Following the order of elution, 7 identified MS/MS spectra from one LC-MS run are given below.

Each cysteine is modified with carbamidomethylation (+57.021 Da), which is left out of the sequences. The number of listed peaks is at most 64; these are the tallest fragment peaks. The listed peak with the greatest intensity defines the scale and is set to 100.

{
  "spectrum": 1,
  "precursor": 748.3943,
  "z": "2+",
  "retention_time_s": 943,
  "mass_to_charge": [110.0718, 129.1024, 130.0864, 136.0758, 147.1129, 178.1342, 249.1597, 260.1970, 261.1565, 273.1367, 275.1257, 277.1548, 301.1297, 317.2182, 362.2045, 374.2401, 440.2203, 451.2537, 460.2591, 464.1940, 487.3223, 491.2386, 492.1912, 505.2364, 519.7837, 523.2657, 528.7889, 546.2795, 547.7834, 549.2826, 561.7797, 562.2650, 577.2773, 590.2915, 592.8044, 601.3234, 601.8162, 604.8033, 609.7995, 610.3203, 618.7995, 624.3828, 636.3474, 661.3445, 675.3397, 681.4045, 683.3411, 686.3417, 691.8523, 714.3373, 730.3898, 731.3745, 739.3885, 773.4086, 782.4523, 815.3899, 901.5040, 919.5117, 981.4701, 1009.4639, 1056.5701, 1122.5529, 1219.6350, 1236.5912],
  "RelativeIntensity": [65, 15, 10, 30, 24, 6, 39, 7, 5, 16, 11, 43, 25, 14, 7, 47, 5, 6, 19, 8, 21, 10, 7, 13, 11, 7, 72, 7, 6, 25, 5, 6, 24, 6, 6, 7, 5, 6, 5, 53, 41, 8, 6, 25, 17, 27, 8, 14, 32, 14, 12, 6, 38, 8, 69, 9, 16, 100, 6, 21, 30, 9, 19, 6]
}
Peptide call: IYYHHTGHIGGIK (confidence 0.99)
Monoisotopic mass: 1494.7732 Da | Intensity explained: 89%
Peak assignments: {"Imm-H": 110.0718, "y1-H2O+": 129.1024, "y1-NH3+": 130.0864, "Imm-Y": 136.0758, "y1+": 147.1129, "a2+": 249.1597, "y2+": 260.1970, "internal YH-CO": 273.1367, "internal HH": 275.1257, "b2+": 277.1548, "internal YH": 301.1297, "y3+": 317.2182, "y4+": 374.2401, "b3+": 440.2203, "y9-H2O++": 451.2537, "y9++": 460.2591, "internal YYH": 464.1940, "y5+": 487.3223, "b8++": 505.2364, "y10-H2O++": 519.7837, "y10++": 528.7889, "a4+": 549.2826, "b9++": 561.7797, "b4+": 577.2773, "b10++": 590.2915, "b11-H2O++": 609.7995, "y11++": 610.3203, "b11++": 618.7995, "y6+": 624.3828, "b12++": 675.3397, "y7+": 681.4045, "y12-NH3++": 683.3411, "a5+": 686.3417, "y12++": 691.8523, "b5+": 714.3373, "precursor-H2O++": 739.3885, "y8+": 782.4523, "b6+": 815.3899, "y9-H2O+": 901.5040, "y9+": 919.5117, "a8+": 981.4701, "b8+": 1009.4639, "y10+": 1056.5701, "b9+": 1122.5529, "y11+": 1219.6350, "b11+": 1236.5912}

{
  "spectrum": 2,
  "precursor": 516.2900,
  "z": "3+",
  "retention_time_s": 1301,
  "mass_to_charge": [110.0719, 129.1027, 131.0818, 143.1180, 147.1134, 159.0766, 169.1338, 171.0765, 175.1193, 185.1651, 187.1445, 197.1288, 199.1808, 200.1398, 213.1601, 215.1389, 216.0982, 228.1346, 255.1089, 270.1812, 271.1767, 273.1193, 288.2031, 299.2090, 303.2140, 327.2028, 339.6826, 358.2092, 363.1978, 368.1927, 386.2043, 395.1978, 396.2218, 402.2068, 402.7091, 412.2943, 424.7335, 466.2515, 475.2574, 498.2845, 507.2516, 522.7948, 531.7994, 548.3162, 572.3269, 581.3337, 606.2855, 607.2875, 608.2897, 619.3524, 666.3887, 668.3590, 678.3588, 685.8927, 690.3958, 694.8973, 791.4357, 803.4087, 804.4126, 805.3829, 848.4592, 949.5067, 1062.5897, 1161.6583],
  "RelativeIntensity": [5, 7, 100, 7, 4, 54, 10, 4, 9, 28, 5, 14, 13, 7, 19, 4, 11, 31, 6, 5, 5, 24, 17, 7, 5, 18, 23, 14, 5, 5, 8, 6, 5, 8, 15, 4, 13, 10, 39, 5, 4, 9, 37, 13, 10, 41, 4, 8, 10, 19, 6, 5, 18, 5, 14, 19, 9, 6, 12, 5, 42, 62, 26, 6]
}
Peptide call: SAGGIVLTGTAAGKSTR (confidence 0.99)
Monoisotopic mass: 1545.8475 Da | Intensity explained: 79%
Peak assignments: {"a2+": 131.0818, "b2+": 159.0766, "y1+": 175.1193, "internal IV-CO": 185.1651, "internal LT-CO": 187.1445, "internal LT-H2O": 197.1288, "internal IV": 213.1601, "internal LT": 215.1389, "b3+": 216.0982, "internal GGI": 228.1346, "b4-H2O+": 255.1089, "internal GIV": 270.1812, "b4+": 273.1193, "internal GGIV": 327.2028, "a5+": 358.2092, "y3+": 363.1978, "b5-H2O+": 368.1927, "b5+": 386.2043, "y8++": 396.2218, "y9++": 424.7335, "y10-H2O++": 466.2515, "y10++": 475.2574, "y11-H2O++": 522.7948, "y11++": 531.7994, "y5+": 548.3162, "y12-H2O++": 572.3269, "y12++": 581.3337, "y6+": 619.3524, "y14++": 666.3887, "b16-NH3++": 678.3588, "y15-H2O++": 685.8927, "y7+": 690.3958, "y15++": 694.8973, "y8+": 791.4357, "y9+": 848.4592, "y10+": 949.5067, "y11+": 1062.5897, "y12+": 1161.6583}

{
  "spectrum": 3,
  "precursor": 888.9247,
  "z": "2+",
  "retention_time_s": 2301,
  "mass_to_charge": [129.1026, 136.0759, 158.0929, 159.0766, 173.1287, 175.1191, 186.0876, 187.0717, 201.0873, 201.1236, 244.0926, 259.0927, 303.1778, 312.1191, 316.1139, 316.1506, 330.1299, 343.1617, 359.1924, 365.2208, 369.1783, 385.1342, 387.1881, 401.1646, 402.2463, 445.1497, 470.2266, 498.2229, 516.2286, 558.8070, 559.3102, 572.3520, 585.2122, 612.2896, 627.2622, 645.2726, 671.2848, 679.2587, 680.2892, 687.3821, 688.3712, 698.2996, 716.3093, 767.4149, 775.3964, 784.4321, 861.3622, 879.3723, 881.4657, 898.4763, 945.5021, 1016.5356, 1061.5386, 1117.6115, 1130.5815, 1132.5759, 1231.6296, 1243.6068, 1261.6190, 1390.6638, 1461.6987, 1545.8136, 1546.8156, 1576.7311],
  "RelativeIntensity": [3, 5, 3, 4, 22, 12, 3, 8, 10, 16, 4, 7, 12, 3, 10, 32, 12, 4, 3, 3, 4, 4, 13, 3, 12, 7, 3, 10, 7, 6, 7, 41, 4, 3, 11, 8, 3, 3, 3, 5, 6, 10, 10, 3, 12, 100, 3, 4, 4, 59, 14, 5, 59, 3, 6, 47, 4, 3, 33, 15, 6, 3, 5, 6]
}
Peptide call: SLDAEEAYNPDGLVQR (confidence 0.99)
Monoisotopic mass: 1775.8326 Da | Intensity explained: 84%
Peak assignments: {"Imm-Y": 136.0759, "y1-NH3+": 158.0929, "internal DA-CO": 159.0766, "a2+": 173.1287, "y1+": 175.1191, "internal DA": 187.0717, "internal AE": 201.0873, "b2+": 201.1236, "internal EE": 259.0927, "y2+": 303.1778, "internal AEE-H2O": 312.1191, "internal DAE": 316.1139, "b3+": 316.1506, "internal AEE": 330.1299, "a4+": 359.1924, "b4-H2O+": 369.1783, "b4+": 387.1881, "internal AEEA": 401.1646, "y3+": 402.2463, "internal DAEE": 445.1497, "b5-H2O+": 498.2229, "b5+": 516.2286, "y5+": 572.3520, "b6-H2O+": 627.2622, "b6+": 645.2726, "y6+": 687.3821, "b7-H2O+": 698.2996, "b7+": 716.3093, "y7+": 784.4321, "b8-H2O+": 861.3622, "b8+": 879.3723, "y8+": 898.4763, "y9+": 1061.5386, "y10+": 1132.5759, "y11-H2O+": 1243.6068, "y11+": 1261.6190, "y12+": 1390.6638, "y13+": 1461.6987, "y14+": 1576.7311}

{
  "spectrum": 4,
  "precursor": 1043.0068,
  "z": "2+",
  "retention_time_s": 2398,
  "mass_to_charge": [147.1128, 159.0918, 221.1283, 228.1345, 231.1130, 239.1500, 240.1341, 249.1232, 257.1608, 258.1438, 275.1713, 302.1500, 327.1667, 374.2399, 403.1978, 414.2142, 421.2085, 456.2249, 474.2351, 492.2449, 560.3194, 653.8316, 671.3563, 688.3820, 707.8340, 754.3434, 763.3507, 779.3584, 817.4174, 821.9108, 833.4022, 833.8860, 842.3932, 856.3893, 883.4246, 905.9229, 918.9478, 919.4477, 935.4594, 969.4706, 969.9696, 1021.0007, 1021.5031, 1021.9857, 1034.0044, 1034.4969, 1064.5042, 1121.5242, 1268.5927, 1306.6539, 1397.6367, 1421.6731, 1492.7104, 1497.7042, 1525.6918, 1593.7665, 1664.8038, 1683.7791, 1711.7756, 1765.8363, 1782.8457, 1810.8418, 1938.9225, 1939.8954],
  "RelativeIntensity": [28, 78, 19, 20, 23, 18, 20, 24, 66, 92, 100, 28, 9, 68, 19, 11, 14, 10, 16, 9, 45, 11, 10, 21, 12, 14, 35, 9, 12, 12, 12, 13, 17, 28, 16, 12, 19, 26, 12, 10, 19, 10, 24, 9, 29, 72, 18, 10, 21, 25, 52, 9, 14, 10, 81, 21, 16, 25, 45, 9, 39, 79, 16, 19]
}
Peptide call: FTATATADREGFEQWVQK (confidence 0.99)
Monoisotopic mass: 2083.9963 Da | Intensity explained: 90%
Peak assignments: {"y1+": 147.1128, "Imm-W": 159.0918, "a2+": 221.1283, "internal VQ": 228.1345, "b2-H2O+": 231.1130, "b2+": 249.1232, "y2-H2O+": 257.1608, "y2-NH3+": 258.1438, "y2+": 275.1713, "b3-H2O+": 302.1500, "y3+": 374.2399, "b4-H2O+": 403.1978, "internal QWV": 414.2142, "b4+": 421.2085, "b5-H2O+": 474.2351, "b5+": 492.2449, "y4+": 560.3194, "y10++": 653.8316, "y5-NH3+": 671.3563, "y5+": 688.3820, "b14-H2O++": 754.3434, "b14++": 763.3507, "b8+": 779.3584, "y6+": 817.4174, "b15++": 856.3893, "y15++": 883.4246, "b16++": 905.9229, "y16++": 918.9478, "y16++ M+1": 919.4477, "b9+": 935.4594, "y17++": 969.4706, "y17++ M+1": 969.9696, "y8+": 1021.5031, "precursor-H2O++": 1034.0044, "precursor-NH3++": 1034.4969, "b10+": 1064.5042, "b11+": 1121.5242, "b12+": 1268.5927, "y10+": 1306.6539, "b13+": 1397.6367, "y11+": 1421.6731, "y12+": 1492.7104, "a14+": 1497.7042, "b14+": 1525.6918, "y13+": 1593.7665, "y14+": 1664.8038, "a15+": 1683.7791, "b15+": 1711.7756, "y15+": 1765.8363, "a16+": 1782.8457, "b16+": 1810.8418}

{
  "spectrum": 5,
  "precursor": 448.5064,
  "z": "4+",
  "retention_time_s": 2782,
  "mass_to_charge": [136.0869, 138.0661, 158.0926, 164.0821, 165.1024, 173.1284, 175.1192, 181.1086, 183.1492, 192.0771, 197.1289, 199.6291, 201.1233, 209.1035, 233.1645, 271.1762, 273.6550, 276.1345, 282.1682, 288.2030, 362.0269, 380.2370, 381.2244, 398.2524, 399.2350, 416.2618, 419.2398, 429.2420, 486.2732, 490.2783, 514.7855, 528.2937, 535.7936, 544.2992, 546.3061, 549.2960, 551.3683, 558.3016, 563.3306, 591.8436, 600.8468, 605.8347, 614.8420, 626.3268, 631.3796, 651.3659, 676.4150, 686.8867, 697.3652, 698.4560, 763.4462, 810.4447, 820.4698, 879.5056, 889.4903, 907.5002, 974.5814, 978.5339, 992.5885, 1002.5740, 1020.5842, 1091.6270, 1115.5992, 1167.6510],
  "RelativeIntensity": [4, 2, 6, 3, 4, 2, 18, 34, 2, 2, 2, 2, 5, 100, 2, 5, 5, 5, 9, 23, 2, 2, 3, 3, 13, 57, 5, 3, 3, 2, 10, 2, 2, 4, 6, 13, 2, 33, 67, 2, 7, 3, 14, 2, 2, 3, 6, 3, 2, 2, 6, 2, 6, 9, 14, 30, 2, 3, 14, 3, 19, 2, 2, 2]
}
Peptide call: HAPLAIRPDGSLFQLR (confidence 0.99)
Monoisotopic mass: 1789.9951 Da | Intensity explained: 76%
Peak assignments: {"y1-NH3+": 158.0926, "internal SL-CO": 173.1284, "y1+": 175.1192, "a2+": 181.1086, "internal SL": 201.1233, "b2+": 209.1035, "y2-NH3+": 271.1762, "y4-NH3++": 273.6550, "internal FQ": 276.1345, "y4++": 282.1682, "y2+": 288.2030, "b7++": 380.2370, "y3-H2O+": 398.2524, "y3-NH3+": 399.2350, "y3+": 416.2618, "b4+": 419.2398, "b9++": 486.2732, "b5+": 490.2783, "b10++": 514.7855, "y4-NH3+": 546.3061, "b11-H2O++": 549.2960, "internal PLAIR": 551.3683, "b11++": 558.3016, "y4+": 563.3306, "b12-H2O++": 605.8347, "b12++": 614.8420, "y11++": 651.3659, "y5+": 676.4150, "y12++": 686.8867, "y6+": 763.4462, "y7+": 820.4698, "b11+": 1115.5992}

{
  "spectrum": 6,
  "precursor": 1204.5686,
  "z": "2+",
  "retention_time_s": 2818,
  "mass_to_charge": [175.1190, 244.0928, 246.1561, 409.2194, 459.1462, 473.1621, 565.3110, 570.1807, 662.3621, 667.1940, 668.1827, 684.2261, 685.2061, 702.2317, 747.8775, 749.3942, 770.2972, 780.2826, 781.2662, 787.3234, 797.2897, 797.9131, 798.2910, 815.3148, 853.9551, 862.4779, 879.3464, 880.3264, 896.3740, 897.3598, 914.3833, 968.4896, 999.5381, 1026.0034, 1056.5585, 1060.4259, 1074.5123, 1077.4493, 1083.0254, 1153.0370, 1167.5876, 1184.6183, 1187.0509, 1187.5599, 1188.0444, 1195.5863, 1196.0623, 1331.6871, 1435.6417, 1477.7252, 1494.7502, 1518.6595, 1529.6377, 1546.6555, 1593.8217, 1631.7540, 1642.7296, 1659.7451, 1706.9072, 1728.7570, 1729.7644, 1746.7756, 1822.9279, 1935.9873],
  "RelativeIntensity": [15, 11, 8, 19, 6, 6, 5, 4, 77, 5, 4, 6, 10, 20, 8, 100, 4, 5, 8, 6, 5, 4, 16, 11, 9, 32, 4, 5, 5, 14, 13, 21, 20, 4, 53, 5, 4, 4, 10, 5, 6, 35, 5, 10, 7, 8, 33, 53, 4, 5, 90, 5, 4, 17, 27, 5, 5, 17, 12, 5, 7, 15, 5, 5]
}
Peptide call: NENDGGDLVYFQGHISPGVYAR (confidence 0.99)
Monoisotopic mass: 2407.1193 Da | Intensity explained: 90%
Peak assignments: {"y1+": 175.1190, "b2+": 244.0928, "y2+": 246.1561, "y3+": 409.2194, "b4+": 473.1621, "y5+": 565.3110, "b6-NH3+": 570.1807, "y6+": 662.3621, "b7-H2O+": 684.2261, "b7-NH3+": 685.2061, "b7+": 702.2317, "y13++": 747.8775, "y7+": 749.3942, "a8+": 787.3234, "b8-NH3+": 798.2910, "b8+": 815.3148, "y15++": 853.9551, "y8+": 862.4779, "b9-H2O+": 896.3740, "b9-NH3+": 897.3598, "b9+": 914.3833, "y18++": 968.4896, "y9+": 999.5381, "y19++": 1026.0034, "y10+": 1056.5585, "b10-NH3+": 1060.4259, "y20-NH3++": 1074.5123, "b10+": 1077.4493, "y20++": 1083.0254, "y11-NH3+": 1167.5876, "y11+": 1184.6183, "precursor-NH3++": 1196.0623, "y12+": 1331.6871, "y13-NH3+": 1477.7252, "y13+": 1494.7502, "a14+": 1518.6595, "b14-NH3+": 1529.6377, "b14+": 1546.6555, "y14+": 1593.8217, "a15+": 1631.7540, "b15+": 1659.7451, "y15+": 1706.9072, "b16-H2O+": 1728.7570, "b16-H2O+ M+1": 1729.7644, "b16+": 1746.7756, "y18+": 1935.9873}

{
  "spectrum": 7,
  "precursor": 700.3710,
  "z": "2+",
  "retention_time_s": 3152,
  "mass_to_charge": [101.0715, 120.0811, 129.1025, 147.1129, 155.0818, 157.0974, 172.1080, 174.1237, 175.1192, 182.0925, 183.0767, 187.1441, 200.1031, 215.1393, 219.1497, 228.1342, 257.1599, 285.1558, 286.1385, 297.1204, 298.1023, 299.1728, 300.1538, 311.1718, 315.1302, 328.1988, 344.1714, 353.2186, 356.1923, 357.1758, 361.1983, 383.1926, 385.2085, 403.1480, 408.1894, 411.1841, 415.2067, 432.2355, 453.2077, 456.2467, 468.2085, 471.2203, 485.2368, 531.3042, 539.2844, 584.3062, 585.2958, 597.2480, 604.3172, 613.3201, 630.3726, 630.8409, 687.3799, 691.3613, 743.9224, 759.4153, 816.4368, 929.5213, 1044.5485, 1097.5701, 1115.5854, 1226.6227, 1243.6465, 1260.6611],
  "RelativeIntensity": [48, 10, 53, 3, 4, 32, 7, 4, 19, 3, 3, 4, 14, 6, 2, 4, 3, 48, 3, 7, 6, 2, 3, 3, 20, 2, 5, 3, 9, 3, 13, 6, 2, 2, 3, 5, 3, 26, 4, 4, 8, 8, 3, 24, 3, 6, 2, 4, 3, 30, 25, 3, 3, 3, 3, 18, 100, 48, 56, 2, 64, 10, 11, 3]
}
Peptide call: GVQADLGEVVAWR (confidence 0.99)
Monoisotopic mass: 1398.7256 Da | Intensity explained: 87%
Peak assignments: {"Imm-Q": 101.0715, "a2+": 129.1025, "b2+": 157.0974, "internal QA-CO": 172.1080, "y1+": 175.1192, "internal QA": 200.1031, "internal VQ": 228.1342, "a3+": 257.1599, "b3+": 285.1558, "internal DLG": 286.1385, "internal VQA": 299.1728, "internal ADL": 300.1538, "internal QAD": 315.1302, "a4+": 328.1988, "y2-NH3+": 344.1714, "b4+": 356.1923, "internal ADLG": 357.1758, "y2+": 361.1983, "internal GEVV": 385.2085, "y3-NH3+": 415.2067, "y3+": 432.2355, "b5-H2O+": 453.2077, "b5+": 471.2203, "y4+": 531.3042, "b6+": 584.3062, "y11-H2O++": 613.3201, "y5+": 630.3726, "precursor-H2O++": 691.3613, "y6+": 759.4153, "y7+": 816.4368, "y8+": 929.5213, "y9+": 1044.5485, "y10-H2O+": 1097.5701, "y10+": 1115.5854, "y11-NH3+": 1226.6227, "y11+": 1243.6465}

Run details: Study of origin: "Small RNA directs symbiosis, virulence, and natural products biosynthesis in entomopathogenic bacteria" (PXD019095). The biological material was derived from Photorhabdus laumondii. For digestion, trypsin was used. Instrument = Q Exactive.